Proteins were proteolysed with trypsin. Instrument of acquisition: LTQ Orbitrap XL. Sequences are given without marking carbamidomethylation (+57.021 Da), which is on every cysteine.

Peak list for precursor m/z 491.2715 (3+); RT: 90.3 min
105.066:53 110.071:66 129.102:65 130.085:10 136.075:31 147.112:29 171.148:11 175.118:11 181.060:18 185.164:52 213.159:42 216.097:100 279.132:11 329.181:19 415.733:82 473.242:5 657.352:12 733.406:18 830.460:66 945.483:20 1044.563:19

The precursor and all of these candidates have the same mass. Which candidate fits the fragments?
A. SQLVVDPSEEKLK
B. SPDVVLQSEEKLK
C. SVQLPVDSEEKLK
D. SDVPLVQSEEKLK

A, SQLVVDPSEEKLK.

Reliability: 0.98
Ions assigned:
mz,ion
216.10,b2
415.73,y7++
830.46,y7
129.10,y1-H2O
185.16,internal-LV-CO
213.16,internal-LV
147.11,y1
945.48,y8
329.18,b3
733.41,y6
130.09,y1-NH3
473.24,y8++